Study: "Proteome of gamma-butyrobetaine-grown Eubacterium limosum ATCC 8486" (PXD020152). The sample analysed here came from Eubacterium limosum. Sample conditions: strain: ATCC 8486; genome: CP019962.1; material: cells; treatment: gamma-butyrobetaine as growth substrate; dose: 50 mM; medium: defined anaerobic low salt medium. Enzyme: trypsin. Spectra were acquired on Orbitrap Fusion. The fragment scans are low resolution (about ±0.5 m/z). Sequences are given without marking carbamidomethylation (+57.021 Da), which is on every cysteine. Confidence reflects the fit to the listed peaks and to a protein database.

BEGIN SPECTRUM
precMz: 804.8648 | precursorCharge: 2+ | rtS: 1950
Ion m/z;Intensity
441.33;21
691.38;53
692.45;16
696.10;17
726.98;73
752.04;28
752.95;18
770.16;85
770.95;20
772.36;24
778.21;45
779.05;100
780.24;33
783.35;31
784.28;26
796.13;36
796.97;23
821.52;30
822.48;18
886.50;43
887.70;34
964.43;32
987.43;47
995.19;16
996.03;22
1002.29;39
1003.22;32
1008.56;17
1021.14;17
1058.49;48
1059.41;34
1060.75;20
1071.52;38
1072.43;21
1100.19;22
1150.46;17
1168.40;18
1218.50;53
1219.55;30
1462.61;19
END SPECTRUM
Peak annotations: 441.33 (y3) | 691.38 (y11^2) | 726.98 (y12^2) | 796.13 (parent-H2O^2) | 886.50 (y7) | 987.43 (y8) | 1058.49 (y9) | 1059.41 (y9 13C) | 1150.46 (b11-H2O) | 1168.40 (b11) | 1218.50 (y10) | 1219.55 (y10 13C) | 1462.61 (b13)
Candidate: GVAYCATCDGLFFK
Chance of being right: 99%
PTMs: only the fixed ones | Formula: C72H105N17O21S2 | Explained intensity: 37% | Backbone bonds with an ion: 8 of 13 | Residues whose order the peaks leave open: G1-V2, C8-L11